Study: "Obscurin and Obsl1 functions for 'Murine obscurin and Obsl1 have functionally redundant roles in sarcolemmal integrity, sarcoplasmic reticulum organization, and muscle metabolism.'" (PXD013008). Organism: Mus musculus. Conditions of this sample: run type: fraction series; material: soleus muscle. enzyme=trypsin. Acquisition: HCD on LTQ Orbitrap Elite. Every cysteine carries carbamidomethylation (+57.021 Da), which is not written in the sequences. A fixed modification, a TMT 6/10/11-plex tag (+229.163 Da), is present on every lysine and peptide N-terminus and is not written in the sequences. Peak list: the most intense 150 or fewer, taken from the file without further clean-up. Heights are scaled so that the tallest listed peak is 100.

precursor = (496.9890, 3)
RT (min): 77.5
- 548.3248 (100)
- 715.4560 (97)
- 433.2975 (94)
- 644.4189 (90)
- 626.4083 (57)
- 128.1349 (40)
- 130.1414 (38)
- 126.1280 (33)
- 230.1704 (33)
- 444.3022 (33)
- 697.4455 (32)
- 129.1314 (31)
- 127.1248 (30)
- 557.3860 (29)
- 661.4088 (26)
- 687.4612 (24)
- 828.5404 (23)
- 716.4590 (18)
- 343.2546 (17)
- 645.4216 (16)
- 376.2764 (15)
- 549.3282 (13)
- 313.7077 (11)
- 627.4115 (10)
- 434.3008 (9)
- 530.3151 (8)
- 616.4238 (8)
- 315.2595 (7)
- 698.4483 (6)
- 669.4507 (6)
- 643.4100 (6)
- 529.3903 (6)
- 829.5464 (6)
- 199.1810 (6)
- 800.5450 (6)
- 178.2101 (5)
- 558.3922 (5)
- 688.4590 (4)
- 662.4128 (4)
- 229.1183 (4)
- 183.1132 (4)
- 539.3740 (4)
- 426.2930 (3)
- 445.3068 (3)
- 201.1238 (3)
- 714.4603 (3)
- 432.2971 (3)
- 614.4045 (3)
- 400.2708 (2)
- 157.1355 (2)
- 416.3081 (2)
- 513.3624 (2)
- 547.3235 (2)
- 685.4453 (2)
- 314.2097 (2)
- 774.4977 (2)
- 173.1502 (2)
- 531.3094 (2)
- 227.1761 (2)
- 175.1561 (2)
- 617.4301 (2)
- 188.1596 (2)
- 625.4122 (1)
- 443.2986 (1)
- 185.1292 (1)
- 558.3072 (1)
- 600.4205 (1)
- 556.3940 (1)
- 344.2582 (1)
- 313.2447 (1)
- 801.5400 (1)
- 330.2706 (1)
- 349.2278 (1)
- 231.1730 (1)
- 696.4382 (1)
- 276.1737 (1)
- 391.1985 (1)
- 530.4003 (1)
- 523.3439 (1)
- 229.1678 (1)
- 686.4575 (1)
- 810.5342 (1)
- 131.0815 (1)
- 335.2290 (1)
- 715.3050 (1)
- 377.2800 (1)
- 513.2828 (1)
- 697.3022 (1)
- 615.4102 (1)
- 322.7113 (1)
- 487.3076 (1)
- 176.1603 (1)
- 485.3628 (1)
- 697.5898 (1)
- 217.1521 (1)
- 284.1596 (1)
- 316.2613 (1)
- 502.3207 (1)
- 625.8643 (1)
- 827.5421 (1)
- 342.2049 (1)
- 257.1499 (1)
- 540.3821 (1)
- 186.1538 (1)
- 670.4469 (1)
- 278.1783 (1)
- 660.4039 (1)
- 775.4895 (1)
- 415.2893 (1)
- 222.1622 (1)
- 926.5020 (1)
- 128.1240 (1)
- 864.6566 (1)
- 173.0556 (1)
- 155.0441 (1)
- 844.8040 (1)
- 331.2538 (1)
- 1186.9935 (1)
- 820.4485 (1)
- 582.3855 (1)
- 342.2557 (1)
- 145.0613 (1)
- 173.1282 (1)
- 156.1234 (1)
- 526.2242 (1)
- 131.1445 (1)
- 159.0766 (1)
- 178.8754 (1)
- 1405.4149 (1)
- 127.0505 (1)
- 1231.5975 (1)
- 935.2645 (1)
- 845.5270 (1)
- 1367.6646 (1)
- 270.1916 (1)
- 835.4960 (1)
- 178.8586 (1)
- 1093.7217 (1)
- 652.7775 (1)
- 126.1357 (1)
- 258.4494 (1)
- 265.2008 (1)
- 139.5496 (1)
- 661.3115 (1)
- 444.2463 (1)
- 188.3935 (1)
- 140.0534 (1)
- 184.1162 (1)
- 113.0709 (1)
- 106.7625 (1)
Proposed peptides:
1. LTLSALIDGK, probability 0.45
2. LTLSALLDGK, probability 0.45
Neutral mass: 1487.945 Da
Fragment matches, taking the likeliest candidate: 126.1280 [reporter] | 126.1357 [reporter] | 127.1248 [reporter] | 128.1240 [reporter] | 128.1349 [reporter] | 129.1314 [reporter] | 130.1414 [reporter] | 131.0815 [int. SA-CO] | 131.1445 [reporter] | 145.0613 [int. DG-CO] | 157.1355 [int. AL-CO] | 159.0766 [int. SA] | 173.0556 [int. DG] | 173.1282 [int. LS-CO] | 183.1132 [int. LS-H2O] | 184.1162 [int. LS-H2O isotope] | 185.1292 [int. AL] | 199.1810 [int. LI-CO] | 201.1238 [int. LS] | 217.1521 [y2++] | 227.1761 [int. LI] | 229.1183 [int. ID] | 230.1704 [cleaved tag] | 231.1730 [cleaved tag isotope] | 315.2595 [a1] | 316.2613 [a1 isotope] | 342.2049 [int. LID] | 343.2546 [b1] | 344.2582 [b1 isotope] | 376.2764 [y1] | 377.2800 [y1 isotope] | 415.2893 [y2-H2O] | 416.3081 [a2] | 426.2930 [b2-H2O] | 433.2975 [y2] | 434.3008 [y2 isotope] | 444.3022 [b2] | 445.3068 [b2 isotope] | 529.3903 [a3] | 530.3151 [y3-H2O] | 539.3740 [b3-H2O] | 540.3821 [b3-H2O isotope] | 548.3248 [y3] | 549.3282 [y3 isotope] | 557.3860 [b3] | 558.3922 [b3 isotope] | 616.4238 [a4] | 617.4301 [a4 isotope] | 626.4083 [b4-H2O] | 627.4115 [b4-H2O isotope] | 644.4189 [b4] | 645.4216 [b4 isotope] | 661.4088 [y4] | 662.4128 [y4 isotope] | 687.4612 [a5] | 688.4590 [a5 isotope] | 697.4455 [b5-H2O] | 698.4483 [b5-H2O isotope] | 715.4560 [b5] | 716.4590 [b5 isotope] | 774.4977 [y5] | 800.5450 [a6] | 810.5342 [b6-H2O] | 828.5404 [b6] | 829.5464 [b6 isotope] | 845.5270 [y6]